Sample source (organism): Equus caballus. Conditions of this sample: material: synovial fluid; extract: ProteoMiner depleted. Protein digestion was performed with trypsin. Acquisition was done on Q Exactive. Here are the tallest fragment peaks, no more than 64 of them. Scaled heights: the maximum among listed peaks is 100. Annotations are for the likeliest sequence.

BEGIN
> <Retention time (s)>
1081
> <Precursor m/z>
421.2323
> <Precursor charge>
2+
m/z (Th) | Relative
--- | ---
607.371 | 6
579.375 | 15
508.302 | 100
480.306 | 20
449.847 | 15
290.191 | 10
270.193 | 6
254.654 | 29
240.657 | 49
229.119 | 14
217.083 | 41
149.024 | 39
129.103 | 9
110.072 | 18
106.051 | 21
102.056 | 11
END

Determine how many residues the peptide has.
It contains 7 residues.

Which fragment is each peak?
106.051 → y1
270.193 → b2
508.302 → b4
254.654 → b4++
607.371 → b5
217.083 → y2-H2O
480.306 → a4
579.375 → a5
229.119 → int. VE
102.056 → E immonium
110.072 → H immonium

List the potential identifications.
LRTHVES (98%)

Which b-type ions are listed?
b2, b4 and b5.

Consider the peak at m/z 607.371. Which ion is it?
It is b5 at m/z 607.371: the first 5 residues (LRTHV), charge 1+.

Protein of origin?
Apolipoprotein A-I (APOA1, A0A9L0RR06), residues 160 to 166.